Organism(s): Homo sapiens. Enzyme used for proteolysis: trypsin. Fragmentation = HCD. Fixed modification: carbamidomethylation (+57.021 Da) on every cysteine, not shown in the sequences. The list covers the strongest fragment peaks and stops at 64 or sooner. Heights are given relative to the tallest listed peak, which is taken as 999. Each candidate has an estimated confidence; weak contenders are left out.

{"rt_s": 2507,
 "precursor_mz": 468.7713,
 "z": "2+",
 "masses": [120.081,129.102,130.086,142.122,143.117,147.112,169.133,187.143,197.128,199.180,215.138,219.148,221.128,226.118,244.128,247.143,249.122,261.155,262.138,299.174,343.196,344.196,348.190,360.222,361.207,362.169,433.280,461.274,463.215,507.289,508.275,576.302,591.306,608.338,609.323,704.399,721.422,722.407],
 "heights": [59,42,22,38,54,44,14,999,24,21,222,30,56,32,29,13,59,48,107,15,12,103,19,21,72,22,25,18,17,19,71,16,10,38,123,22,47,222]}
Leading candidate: TLITFVN(+0.98)K
Probability: 99%
Modified residues: deamidation on N7 | Calculated mass: 935.5328 Da | Organism: Homo sapiens | Observed mass: 935.528 Da | Order not fixed by the main ion series: T1-L2
Peak annotations: 147.112 is y1, 262.138 is y2, 361.207 is y3, 508.275 is y4, 609.323 is y5, 722.407 is y6, 215.138 is b2, 129.102 is y1-H2O, 130.086 is y1-NH3, 244.128 is y2-H2O, 343.196 is y3-H2O, 591.306 is y5-H2O, 704.399 is y6-H2O, 197.128 is b2-H2O, 187.143 is a2, 219.148 is internal FV-CO, 221.128 is internal TF-CO, 247.143 is internal FV, 249.122 is internal TF, 348.190 is internal TFV, 362.169 is internal FVN(+0.98), 461.274 is internal ITFV, 463.215 is internal TFVN(+0.98), 120.081 is imm(F)